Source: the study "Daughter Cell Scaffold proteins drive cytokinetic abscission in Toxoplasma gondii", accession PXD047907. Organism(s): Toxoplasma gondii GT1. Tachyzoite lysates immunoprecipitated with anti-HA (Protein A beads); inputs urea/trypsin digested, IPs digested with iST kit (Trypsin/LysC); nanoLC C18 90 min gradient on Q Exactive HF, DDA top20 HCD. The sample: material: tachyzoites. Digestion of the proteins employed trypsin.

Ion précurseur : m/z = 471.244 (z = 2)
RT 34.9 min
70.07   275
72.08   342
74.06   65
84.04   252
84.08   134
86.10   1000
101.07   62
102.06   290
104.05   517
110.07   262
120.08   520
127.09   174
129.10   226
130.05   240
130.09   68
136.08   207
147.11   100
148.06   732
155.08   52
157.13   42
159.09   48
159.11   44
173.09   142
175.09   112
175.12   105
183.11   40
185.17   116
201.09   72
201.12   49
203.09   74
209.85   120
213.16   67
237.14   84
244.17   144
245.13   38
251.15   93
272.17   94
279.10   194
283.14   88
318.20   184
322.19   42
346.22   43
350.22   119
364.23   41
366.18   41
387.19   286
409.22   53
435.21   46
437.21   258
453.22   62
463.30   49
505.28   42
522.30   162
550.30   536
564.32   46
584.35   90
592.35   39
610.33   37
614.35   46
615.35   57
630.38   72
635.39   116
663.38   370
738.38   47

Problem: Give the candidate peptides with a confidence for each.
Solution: AEVHLLME
Probability correct: 0.99
Alternative assignments: none found

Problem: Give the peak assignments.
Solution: 86.10 (imm. L/I), 148.06 (y_1), 550.30 (b_5), 104.05 (imm. M), 663.38 (b_6), 72.08 (imm. V), 102.06 (imm. E), 110.07 (imm. H), 437.21 (b_4), 84.04 (imm. E-18), 130.05 (y_1-18), 279.10 (y_2), 522.30 (a_5), 173.09 (a_2), 350.22 (internal VHL), 635.39 (a_6), 251.15 (internal HL), 237.14 (internal VH), 201.09 (b_2), 409.22 (a_4), 463.30 (internal VHLL), 364.23 (internal HLL), 366.18 (internal EVH), 245.13 (internal LM)